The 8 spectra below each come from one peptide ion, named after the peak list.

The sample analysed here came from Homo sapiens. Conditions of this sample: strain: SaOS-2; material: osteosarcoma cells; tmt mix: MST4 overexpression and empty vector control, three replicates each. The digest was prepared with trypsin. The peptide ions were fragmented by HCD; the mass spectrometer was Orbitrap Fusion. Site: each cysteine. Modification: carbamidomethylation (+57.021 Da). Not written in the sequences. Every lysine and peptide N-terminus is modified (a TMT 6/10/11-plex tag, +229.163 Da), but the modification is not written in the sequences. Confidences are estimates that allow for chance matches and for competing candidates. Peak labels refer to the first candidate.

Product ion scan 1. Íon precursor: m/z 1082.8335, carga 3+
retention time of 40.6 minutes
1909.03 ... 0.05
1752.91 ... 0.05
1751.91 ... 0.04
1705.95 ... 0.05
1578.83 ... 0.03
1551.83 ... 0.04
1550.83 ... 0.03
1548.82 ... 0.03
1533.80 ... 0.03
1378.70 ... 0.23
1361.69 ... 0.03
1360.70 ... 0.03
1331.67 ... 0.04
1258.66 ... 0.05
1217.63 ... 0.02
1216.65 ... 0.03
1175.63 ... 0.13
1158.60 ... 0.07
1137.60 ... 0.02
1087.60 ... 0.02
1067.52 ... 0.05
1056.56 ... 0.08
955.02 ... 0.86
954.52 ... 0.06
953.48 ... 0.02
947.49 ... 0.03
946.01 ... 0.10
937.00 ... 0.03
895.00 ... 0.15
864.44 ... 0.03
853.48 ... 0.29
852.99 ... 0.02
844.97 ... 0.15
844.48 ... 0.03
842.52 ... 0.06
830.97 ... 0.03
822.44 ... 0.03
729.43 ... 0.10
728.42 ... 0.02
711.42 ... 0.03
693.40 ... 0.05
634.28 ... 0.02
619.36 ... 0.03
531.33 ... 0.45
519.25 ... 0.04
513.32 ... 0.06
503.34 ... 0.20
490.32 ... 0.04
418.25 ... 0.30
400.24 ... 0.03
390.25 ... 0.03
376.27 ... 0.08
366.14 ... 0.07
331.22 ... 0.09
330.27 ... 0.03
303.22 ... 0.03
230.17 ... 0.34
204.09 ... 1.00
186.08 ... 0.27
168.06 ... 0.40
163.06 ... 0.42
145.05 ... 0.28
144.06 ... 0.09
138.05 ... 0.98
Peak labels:
HexNAc fragment: 138.05
HexNAc fragment: 144.06
HexNAc-2H2O: 168.06
HexNAc-H2O: 186.08
HexNAc: 204.09
cleaved tag: 230.17
a1: 303.22
b1: 331.22
HexHexNAc: 366.14
y1: 376.27
a2: 390.25
b2-H2O: 400.24
b2: 418.25
y2: 490.32
a3: 503.34
b3-H2O: 513.32
b3: 531.33
y3: 619.36
b5-H2O: 711.42
b5: 729.43
b6: 842.52
Y0 2+: 853.48
y5: 864.44
Y1 2+: 955.02
Y2 2+: 1056.56
b8: 1087.60
y8-NH3: 1158.60
y8: 1175.63
b9: 1216.65
Y0: 1705.95
Y1: 1909.03
Ranking: {"TSIPTINMEN[Glycan:HexNAc2Hex7]K": "90%"}

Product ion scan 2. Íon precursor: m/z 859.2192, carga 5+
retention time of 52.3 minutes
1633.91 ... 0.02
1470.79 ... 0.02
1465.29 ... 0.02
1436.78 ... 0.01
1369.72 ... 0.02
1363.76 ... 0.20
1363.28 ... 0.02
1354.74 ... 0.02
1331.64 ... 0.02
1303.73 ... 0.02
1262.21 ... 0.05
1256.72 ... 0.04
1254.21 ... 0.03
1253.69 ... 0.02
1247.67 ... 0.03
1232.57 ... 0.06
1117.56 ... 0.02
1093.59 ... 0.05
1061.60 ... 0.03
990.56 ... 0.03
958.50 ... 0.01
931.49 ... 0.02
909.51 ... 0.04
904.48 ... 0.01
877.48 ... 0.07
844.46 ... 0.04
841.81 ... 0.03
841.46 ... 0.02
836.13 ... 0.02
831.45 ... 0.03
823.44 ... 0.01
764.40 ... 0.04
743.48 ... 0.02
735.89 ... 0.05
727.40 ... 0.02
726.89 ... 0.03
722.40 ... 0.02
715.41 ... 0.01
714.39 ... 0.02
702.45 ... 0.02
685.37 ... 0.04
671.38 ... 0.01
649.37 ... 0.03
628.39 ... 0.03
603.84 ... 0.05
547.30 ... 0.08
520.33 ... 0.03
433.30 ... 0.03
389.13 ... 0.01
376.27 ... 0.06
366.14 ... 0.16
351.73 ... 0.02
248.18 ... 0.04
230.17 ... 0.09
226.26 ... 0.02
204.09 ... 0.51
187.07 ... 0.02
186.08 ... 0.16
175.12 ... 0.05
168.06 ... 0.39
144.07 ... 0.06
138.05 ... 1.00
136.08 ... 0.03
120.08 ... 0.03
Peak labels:
immonium F: 120.08
immonium Y: 136.08
HexNAc fragment: 138.05
HexNAc fragment: 144.07
HexNAc-2H2O: 168.06
y1: 175.12
HexNAc-H2O: 186.08
HexNAc: 204.09
cleaved tag: 230.17
b2 2+: 351.73
HexHexNAc: 366.14
b5 2+: 547.30
b6 2+: 603.84
b7 2+: 685.37
b2: 702.45
b8-H2O 2+: 726.89
b8 2+: 735.89
y7: 743.48
Y0 3+: 841.81
Y1 3+: 909.51
b5: 1093.59
Y0 2+: 1262.21
Y1 2+: 1363.76
b7: 1369.72
Y1+Fuc 2+: 1436.78
Y2 2+: 1465.29
b8: 1470.79
Ranking: {"KDFEDLYTPVN[Glycan:HexNAc4Hex5Fuc1]GSIVIVR": "90%"}

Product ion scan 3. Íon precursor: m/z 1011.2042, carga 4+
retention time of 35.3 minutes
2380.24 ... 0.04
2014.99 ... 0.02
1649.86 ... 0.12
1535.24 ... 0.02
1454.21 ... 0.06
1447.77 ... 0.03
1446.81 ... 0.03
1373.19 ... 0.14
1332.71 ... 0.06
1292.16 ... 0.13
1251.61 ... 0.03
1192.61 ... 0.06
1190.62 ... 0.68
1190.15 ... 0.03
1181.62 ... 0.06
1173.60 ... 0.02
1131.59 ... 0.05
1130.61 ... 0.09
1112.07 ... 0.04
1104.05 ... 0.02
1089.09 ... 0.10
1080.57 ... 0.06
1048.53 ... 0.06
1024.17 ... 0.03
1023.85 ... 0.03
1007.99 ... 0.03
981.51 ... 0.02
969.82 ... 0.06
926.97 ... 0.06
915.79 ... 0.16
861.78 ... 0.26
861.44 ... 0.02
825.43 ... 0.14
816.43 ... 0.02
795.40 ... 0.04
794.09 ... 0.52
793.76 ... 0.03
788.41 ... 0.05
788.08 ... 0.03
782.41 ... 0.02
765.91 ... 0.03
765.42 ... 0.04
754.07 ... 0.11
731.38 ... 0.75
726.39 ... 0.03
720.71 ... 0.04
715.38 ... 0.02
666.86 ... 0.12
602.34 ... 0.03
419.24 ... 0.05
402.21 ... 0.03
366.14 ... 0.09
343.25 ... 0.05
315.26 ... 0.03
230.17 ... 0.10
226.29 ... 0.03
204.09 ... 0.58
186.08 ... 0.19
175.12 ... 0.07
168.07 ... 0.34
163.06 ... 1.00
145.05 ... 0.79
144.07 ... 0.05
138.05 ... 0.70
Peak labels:
HexNAc fragment: 138.05
HexNAc fragment: 144.07
HexNAc-2H2O: 168.07
y1: 175.12
HexNAc-H2O: 186.08
HexNAc: 204.09
cleaved tag: 230.17
a1: 315.26
b1: 343.25
HexHexNAc: 366.14
y3-NH3: 402.21
y3: 419.24
y8 2+: 602.34
y9 2+: 666.86
b9-NH3 2+: 715.38
Y0 3+: 726.39
y6: 731.38
Y1 3+: 794.09
Y2 3+: 861.78
Y3 3+: 915.79
Y4 3+: 969.82
Y0 2+: 1089.09
Y1 2+: 1190.62
Y2 2+: 1292.16
y9: 1332.71
Y3 2+: 1373.19
Y4 2+: 1454.21
Y5 2+: 1535.24
Y1: 2380.24
Ranking: {"IN[Glycan:HexNAc2Hex9]TTADEKDPTNPFR": "90%"}

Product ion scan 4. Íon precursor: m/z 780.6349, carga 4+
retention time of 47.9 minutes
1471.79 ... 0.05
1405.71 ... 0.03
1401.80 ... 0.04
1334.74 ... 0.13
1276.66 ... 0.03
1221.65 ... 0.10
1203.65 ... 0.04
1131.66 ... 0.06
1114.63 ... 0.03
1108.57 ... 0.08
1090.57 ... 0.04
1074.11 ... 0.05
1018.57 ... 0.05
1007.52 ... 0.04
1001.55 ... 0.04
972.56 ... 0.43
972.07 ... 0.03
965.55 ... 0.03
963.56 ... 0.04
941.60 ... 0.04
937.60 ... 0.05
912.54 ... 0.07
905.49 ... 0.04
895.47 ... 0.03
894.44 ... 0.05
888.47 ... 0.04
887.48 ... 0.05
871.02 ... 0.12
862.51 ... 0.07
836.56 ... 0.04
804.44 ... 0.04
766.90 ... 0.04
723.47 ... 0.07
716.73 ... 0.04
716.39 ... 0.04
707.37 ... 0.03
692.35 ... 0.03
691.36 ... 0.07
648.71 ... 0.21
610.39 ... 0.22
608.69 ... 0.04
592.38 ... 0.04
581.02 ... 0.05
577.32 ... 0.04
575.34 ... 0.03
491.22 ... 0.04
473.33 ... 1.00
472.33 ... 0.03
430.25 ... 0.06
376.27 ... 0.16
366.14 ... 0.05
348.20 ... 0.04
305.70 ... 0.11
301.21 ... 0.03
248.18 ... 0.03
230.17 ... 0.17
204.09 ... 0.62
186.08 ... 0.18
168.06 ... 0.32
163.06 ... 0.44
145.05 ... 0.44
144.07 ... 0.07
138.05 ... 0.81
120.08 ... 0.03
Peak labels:
immonium F: 120.08
HexNAc fragment: 138.05
HexNAc fragment: 144.07
HexNAc-2H2O: 168.06
HexNAc-H2O: 186.08
HexNAc: 204.09
cleaved tag: 230.17
b1: 301.21
y3 2+: 305.70
int. IHP: 348.20
HexHexNAc: 366.14
y1: 376.27
b2: 430.25
y2: 473.33
b3: 577.32
Y0 3+: 581.02
y3-H2O: 592.38
y3: 610.39
Y1 3+: 648.71
b4: 691.36
y4: 723.47
b5: 804.44
y5: 836.56
Y0 2+: 871.02
b6-H2O: 887.48
b6-NH3: 888.47
b6: 905.49
y6: 937.60
Y1 2+: 972.56
b7-NH3: 1001.55
b7: 1018.57
Y2 2+: 1074.11
b8-NH3: 1114.63
b8: 1131.66
Ranking: {"AEFN[Glycan:HexNAc2Hex6]ITLIHPK": "90%"}

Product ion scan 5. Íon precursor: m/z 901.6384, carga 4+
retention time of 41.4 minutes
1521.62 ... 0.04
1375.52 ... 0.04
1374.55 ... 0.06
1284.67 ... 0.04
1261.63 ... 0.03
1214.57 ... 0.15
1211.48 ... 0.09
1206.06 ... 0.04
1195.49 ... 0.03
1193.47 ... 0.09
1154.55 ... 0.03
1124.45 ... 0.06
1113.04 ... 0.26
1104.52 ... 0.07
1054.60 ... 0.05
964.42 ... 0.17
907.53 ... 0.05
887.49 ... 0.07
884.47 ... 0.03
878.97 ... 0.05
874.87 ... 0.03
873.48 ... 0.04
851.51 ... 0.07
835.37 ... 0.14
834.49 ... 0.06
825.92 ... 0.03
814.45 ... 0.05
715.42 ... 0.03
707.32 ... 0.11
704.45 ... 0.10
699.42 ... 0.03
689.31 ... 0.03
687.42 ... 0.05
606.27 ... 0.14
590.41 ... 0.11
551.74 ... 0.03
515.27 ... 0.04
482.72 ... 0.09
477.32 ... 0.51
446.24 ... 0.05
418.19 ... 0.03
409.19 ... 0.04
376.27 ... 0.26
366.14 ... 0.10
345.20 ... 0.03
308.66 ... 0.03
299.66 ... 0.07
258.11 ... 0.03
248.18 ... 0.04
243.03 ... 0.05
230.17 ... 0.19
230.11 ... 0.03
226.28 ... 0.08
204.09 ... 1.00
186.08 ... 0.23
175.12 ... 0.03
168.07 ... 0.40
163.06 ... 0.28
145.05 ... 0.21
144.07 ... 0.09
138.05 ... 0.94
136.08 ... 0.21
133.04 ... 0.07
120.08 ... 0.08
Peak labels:
immonium F: 120.08
immonium C(cam): 133.04
immonium Y: 136.08
HexNAc fragment: 138.05
HexNAc fragment: 144.07
HexNAc-2H2O: 168.07
HexNAc-H2O: 186.08
HexNAc: 204.09
int. TQ: 230.11
cleaved tag: 230.17
int. QE: 258.11
b1: 345.20
HexHexNAc: 366.14
y1: 376.27
b2: 446.24
y2: 477.32
y3: 590.41
b3: 606.27
y4-NH3: 687.42
b4-H2O: 689.31
y4: 704.45
b4: 707.32
y5-NH3: 834.49
b5: 835.37
y5: 851.51
b6: 964.42
Y0 2+: 1113.04
b7: 1124.45
b8-H2O: 1193.47
b8: 1211.48
Y1 2+: 1214.57
y8: 1261.63
b9: 1374.55
b10: 1521.62
Ranking: {"DTCTQECSYFN[Glycan:HexNAc2Hex6]ITK": "90%"}

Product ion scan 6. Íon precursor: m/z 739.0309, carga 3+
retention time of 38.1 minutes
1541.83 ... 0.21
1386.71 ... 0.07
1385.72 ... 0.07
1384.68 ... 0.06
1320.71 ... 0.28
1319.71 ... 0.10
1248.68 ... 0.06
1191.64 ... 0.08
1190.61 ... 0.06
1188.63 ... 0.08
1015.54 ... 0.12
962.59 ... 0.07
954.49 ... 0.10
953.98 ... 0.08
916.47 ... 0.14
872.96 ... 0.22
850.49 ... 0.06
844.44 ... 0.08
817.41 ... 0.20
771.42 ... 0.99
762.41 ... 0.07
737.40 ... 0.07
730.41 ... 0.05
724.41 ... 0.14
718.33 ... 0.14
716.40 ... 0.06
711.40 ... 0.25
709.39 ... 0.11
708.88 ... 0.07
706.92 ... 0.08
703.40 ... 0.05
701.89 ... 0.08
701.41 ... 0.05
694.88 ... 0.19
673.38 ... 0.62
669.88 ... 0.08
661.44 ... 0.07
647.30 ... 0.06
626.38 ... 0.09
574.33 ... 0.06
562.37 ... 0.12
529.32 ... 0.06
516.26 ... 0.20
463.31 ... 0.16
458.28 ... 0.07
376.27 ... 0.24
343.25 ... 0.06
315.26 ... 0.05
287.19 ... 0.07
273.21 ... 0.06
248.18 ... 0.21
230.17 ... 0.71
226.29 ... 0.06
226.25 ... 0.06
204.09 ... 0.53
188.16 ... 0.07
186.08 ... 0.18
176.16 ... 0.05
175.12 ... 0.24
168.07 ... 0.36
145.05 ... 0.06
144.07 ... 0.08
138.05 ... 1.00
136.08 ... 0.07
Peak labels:
immonium Y: 136.08
HexNAc fragment: 138.05
HexNAc fragment: 144.07
HexNAc-2H2O: 168.07
y1: 175.12
HexNAc-H2O: 186.08
HexNAc: 204.09
cleaved tag: 230.17
b1: 287.19
b4: 574.33
Y0 2+: 669.88
b5: 737.40
Y1 2+: 771.42
Y1+Fuc 2+: 844.44
b6: 850.49
Y2 2+: 872.96
Y3 2+: 953.98
Y1: 1541.83
Ranking: {"GSLSYLN[Glycan:HexNAc2Hex2Fuc1]VTR": "90%"}

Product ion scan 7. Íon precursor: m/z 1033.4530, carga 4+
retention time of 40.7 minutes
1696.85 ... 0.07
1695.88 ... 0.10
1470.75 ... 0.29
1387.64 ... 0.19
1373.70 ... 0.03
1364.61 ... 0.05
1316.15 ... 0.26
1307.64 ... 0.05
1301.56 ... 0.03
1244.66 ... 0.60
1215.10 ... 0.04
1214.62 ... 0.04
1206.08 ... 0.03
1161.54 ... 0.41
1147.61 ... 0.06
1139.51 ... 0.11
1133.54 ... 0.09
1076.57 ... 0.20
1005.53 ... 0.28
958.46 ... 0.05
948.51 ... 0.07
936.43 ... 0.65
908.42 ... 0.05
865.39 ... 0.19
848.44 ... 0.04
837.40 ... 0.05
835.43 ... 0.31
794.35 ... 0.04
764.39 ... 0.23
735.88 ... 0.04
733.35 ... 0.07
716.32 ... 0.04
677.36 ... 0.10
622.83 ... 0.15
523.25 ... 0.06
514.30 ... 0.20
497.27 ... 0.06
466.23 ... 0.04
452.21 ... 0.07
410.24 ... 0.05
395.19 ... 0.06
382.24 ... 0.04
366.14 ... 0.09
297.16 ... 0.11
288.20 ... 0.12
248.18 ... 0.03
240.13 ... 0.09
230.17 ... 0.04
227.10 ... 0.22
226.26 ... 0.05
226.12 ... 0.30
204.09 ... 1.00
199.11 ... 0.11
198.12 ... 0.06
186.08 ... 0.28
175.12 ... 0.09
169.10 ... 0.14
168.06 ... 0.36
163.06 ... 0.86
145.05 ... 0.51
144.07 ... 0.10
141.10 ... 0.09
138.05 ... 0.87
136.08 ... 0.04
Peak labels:
immonium Y: 136.08
HexNAc fragment: 138.05
int. AP-CO: 141.10
HexNAc fragment: 144.07
HexNAc-2H2O: 168.06
int. AP: 169.10
y1: 175.12
HexNAc-H2O: 186.08
int. PQ-CO: 198.12
int. PE-CO: 199.11
HexNAc: 204.09
int. PQ: 226.12
int. PE: 227.10
cleaved tag: 230.17
int. AAP: 240.13
y2: 288.20
int. APQ: 297.16
HexHexNAc: 366.14
int. PEPA: 395.19
int. PAAGL: 410.24
int. PQPE: 452.21
int. PEPAA: 466.23
y4-NH3: 497.27
y4: 514.30
int. PEPAAG: 523.25
y12 2+: 622.83
y5: 677.36
b5-NH3: 716.32
b5: 733.35
y14 2+: 735.88
y6: 764.39
y7: 835.43
y16 2+: 848.44
y8: 948.51
b7: 958.46
y9: 1005.53
y10: 1076.57
y11: 1147.61
Y0 2+: 1214.62
y12: 1244.66
Y1 2+: 1316.15
y13: 1373.70
y14: 1470.75
y16: 1695.88
Ranking: {"N[Glycan:HexNAc2Hex8]CSAAPQPEPAAGLASYPELR": "90%"}

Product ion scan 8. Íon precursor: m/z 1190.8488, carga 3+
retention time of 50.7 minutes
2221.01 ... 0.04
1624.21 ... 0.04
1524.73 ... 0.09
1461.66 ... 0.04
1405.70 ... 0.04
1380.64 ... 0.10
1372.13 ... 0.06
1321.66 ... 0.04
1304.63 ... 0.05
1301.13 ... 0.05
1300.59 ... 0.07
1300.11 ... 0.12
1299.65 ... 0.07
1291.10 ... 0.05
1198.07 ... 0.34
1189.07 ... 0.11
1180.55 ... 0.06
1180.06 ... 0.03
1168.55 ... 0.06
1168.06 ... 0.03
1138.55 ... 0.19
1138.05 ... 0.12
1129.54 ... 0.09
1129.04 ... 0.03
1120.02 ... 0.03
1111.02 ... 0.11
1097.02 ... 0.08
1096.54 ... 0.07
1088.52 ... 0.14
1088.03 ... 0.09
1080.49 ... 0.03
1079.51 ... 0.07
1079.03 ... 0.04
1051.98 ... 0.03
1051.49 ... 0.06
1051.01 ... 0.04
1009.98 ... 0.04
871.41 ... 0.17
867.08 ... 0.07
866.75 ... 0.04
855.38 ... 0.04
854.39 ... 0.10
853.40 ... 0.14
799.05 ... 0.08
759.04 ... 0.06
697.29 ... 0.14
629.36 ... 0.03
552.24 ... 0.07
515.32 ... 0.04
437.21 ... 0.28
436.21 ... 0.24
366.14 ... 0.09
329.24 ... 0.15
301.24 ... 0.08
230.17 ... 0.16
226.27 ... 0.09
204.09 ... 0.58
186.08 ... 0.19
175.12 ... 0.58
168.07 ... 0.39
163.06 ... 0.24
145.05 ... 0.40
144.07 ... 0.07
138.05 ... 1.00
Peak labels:
HexNAc fragment: 138.05
HexNAc fragment: 144.07
HexNAc-2H2O: 168.07
y1: 175.12
HexNAc-H2O: 186.08
HexNAc: 204.09
cleaved tag: 230.17
a1: 301.24
b1: 329.24
HexHexNAc: 366.14
y6 2+: 436.21
y3: 437.21
b2: 515.32
y4: 552.24
b3: 629.36
Y1 3+: 799.05
y6-H2O: 853.40
Y2 3+: 866.75
Y2 3+ isotope: 867.08
y6: 871.41
Y0 2+: 1096.54
Y1 2+: 1198.07
b9-NH3: 1304.63
b9: 1321.66
Y3 2+: 1380.64
Y4 2+: 1461.66
Ranking: {"VWN[Glycan:HexNAc2Hex6]STFIEDYRDFDR": "90%"}